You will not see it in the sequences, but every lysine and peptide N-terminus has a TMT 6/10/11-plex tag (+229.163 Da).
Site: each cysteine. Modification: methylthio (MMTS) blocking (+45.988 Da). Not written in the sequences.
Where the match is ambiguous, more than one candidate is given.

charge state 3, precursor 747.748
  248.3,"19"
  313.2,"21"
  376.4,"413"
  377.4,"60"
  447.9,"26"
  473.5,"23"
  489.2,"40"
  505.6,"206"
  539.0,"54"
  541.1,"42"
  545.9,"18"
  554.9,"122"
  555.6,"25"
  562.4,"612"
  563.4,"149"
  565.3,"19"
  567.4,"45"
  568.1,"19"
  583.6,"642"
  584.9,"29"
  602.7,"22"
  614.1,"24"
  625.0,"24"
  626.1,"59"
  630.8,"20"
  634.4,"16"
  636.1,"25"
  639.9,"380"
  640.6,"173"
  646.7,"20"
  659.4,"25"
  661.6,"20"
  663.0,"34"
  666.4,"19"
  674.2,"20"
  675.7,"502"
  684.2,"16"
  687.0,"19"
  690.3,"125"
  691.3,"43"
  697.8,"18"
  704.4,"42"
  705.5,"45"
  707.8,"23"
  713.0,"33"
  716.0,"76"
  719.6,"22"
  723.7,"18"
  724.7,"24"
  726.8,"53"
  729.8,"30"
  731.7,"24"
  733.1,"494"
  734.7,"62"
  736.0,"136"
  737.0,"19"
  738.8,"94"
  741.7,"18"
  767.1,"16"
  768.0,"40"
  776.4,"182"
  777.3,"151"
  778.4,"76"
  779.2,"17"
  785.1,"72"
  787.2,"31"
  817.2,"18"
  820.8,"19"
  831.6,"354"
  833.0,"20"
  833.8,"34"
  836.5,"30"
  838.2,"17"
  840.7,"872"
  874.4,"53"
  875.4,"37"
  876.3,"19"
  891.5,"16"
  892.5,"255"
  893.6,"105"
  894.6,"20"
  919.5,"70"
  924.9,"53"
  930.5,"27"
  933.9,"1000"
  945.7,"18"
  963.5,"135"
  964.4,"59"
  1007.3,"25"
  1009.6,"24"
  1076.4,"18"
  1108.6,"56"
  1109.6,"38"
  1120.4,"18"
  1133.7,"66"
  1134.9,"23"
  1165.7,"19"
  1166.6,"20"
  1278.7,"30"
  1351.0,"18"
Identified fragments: 376.4: y1 | 562.4: y2 | 690.3: y3 | 892.5: y5 | 963.5: y6 | 1133.7: y8 | 567.4: y8++ | 738.8: y11++ | 447.9: b6++ | 1009.6: b7 | 505.6: b7++ | 1108.6: b8 | 554.9: b8++ | 583.6: b9++ | 1278.7: b10 | 639.9: b10++ | 675.7: b11++ | 733.1: b12++ | 776.4: b13++ | 840.7: b14++ | 933.9: b15++ | 874.4: y5-H2O | 831.6: b14-H2O++ | 377.4: y1 iso1 | 563.4: y2 iso1 | 691.3: y3 iso1 | 893.6: y5 iso1 | 964.4: y6 iso1 | 1109.6: b8 iso1 | 1134.9: y8 iso1
Best match: HVVSLEDVGLADSQWK
Reliability: 99%
Mods: only the fixed ones | Monoisotopic mass: 2240.2207 Da | Backbone bonds with an ion: 11 of 15 | Source protein: Thrombospondin-2 (THBS2, P35442) | Species: Homo sapiens | Measured neutral mass: 2240.222 Da

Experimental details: Sample organism: Homo sapiens. The protease used was trypsin. Note that the data were acquired on Orbitrap Fusion Lumos with CID fragmentation. Fragment tolerance: 0.5 m/z.